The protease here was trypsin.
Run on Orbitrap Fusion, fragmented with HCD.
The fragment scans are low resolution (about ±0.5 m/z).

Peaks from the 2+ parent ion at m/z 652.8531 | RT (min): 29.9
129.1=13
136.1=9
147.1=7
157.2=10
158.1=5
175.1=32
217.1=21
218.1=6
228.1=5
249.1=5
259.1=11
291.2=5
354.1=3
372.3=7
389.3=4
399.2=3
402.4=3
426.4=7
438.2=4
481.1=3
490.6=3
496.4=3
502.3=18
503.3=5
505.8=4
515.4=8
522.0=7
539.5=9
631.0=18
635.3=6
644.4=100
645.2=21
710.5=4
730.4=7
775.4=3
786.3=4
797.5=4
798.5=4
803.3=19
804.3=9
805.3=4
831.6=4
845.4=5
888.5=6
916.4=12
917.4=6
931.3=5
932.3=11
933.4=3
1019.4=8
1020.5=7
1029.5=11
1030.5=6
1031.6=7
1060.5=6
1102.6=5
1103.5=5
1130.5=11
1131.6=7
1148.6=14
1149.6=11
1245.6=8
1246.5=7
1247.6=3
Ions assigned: {"a1+": 129.1, "y1-H2O+": 157.2, "y1+": 175.1, "y2-NH3+": 259.1, "b3-H2O+": 399.2, "y4+": 502.3, "y4+ 13C": 503.3, "y6+": 730.4, "a7+": 775.4, "b7-NH3+": 786.3, "b7+": 803.3, "b7+ 13C": 804.3, "y7+": 831.6, "y8+": 888.5, "b8+": 916.4, "b8+ 13C": 917.4, "y9+": 1019.4, "y9+ 13C": 1020.5, "b9+": 1029.5, "b9+ 13C": 1030.5, "a10+": 1102.6, "b10+": 1130.5, "y10+": 1148.6, "y10+ 13C": 1149.6}
Putative peptide: REMGTVELLTR
Confidence: 99%
Not ruled out: -
Modified residues: none; Molecular formula: C54H97N17O18S; Matched intensity: 40%; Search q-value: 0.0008; Cleavage: one end was not made by the enzyme; Residues the ladder does not order: V6-E7